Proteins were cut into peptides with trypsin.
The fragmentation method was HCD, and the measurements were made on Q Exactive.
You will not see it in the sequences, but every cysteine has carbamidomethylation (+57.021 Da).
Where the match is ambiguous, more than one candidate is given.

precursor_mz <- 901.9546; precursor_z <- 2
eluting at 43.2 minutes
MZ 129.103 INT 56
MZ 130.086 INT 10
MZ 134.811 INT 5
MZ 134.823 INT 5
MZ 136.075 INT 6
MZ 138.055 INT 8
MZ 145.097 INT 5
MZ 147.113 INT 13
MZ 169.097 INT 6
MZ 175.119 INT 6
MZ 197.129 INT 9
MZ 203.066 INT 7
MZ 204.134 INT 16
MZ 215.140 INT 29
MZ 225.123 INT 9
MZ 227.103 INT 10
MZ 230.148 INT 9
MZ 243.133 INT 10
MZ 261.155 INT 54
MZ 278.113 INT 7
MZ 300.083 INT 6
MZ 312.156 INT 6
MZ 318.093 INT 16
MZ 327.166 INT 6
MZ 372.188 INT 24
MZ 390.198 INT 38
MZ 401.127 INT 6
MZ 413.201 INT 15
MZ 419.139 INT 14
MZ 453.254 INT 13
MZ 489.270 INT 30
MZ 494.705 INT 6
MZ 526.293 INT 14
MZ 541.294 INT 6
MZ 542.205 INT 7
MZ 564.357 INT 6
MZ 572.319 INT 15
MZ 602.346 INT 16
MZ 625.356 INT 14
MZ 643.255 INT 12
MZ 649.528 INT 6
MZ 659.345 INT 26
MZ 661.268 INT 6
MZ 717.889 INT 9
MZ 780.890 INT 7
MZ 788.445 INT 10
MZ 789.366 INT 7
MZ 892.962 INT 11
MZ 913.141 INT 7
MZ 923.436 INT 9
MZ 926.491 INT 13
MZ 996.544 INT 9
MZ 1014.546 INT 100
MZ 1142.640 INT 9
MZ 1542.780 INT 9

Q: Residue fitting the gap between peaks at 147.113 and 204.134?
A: For a gap of 57.021, the match is glycine (G), with residue mass 57.021.

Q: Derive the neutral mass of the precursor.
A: Evaluating 2 × (m/z − 1.00728) gives 1801.895 Da.

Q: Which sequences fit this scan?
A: ELSDDTKPESVIVEGGK - near certain

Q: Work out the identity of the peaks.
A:
mz,ion
129.10,y1-H2O
130.09,y1-NH3
147.11,y1
203.07,internal SD
204.13,y2
215.14,a2
225.12,b2-H2O
227.10,internal PE
230.15,internal TK
243.13,b2
261.16,y3
300.08,internal SDD-H2O
312.16,b3-H2O
318.09,internal SDD
372.19,y4-H2O
390.20,y4
413.20,internal PESV
419.14,internal SDDT
489.27,y5
542.21,b5-H2O
602.35,y6
625.36,internal PESVIV
643.26,b6-H2O
661.27,b6
780.89,y15++
788.45,y8
789.37,b7
996.54,y10-H2O
1014.55,y10
1142.64,y11

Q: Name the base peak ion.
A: m/z 1014.546 = y10; the last 10 residues (PESVIVEGGK), charge 1+.

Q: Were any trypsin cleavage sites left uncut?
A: The peptide contains none.

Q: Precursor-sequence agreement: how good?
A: The deviation from the calculated m/z of 901.9545 is +0.1 ppm.

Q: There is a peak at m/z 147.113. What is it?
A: The peak at m/z 147.113 is y1: the last residue (K), charge 1+.